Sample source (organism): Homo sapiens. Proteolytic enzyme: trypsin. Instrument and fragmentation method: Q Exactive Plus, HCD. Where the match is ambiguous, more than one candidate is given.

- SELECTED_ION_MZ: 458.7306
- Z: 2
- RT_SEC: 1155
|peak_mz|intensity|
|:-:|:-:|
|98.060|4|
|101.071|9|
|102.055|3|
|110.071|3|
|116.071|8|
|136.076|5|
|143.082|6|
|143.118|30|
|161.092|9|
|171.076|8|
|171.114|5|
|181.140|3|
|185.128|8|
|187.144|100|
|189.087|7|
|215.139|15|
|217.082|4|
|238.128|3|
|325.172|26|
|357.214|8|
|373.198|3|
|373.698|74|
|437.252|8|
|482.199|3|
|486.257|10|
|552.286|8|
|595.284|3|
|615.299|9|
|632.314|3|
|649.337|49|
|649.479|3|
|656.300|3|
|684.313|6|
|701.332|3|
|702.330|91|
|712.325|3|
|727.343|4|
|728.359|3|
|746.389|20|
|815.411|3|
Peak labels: 185.128 -> y1+ +R[Label:13C(6)15N(4)]; 357.214 -> y3+ +AT; 486.257 -> y4+ +E; 615.299 -> y5+ +E; 702.330 -> y6+ +S; 815.411 -> y7+ +L; 215.139 -> b2+ +TL; 684.313 -> y6-H2O+; 187.144 -> a2+; 189.087 -> internal SE-CO; 217.082 -> internal SE; 102.055 -> imm. E
Putative IDs: {"TLSEEATR[Label:13C(6)15N(4)]": "90%"}
Calculated mass: 915.4537 Da | Error: -7.7 ppm | Share of listed intensity explained: 46% | Backbone bonds with an ion: 6 of 7 | Precursor neutral mass: 915.447 Da | Order taken from the database: A6-T7